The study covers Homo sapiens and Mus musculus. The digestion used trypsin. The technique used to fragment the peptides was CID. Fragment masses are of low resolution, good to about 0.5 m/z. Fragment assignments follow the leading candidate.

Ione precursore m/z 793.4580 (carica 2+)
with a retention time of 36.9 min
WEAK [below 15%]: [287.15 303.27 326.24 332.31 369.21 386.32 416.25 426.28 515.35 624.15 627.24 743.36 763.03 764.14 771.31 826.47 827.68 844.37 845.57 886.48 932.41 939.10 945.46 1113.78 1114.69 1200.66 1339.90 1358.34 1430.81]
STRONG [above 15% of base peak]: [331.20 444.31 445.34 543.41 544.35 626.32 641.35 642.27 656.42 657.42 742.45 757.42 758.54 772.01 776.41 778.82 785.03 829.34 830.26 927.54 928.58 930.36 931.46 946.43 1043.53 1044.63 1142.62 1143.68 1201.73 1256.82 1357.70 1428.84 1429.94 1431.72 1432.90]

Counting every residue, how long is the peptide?
Its length is 13 residues.

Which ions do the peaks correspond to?
386.32 = y3; 641.35 = y6; 742.45 = y7; 829.34 = y8; 930.36 = y9; 1043.53 = y10; 1142.62 = y11; 331.20 = b1; 444.31 = b2; 543.41 = b3; 656.42 = b4; 757.42 = b5; 844.37 = b6; 945.46 = b7; 1113.78 = b9; 1200.66 = b10; 369.21 = y3-NH3; 624.15 = y6-NH3; 426.28 = b2-H2O; 826.47 = b6-H2O; 927.54 = b7-H2O; 303.27 = a1; 416.25 = a2; 515.35 = a3; 445.34 = b2 iso1; 642.27 = y6 iso1; 743.36 = y7 iso1; 928.58 = b7-H2O iso1

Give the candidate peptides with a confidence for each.
(tmt)-TLVITSTPASPNR (confidence 0.99)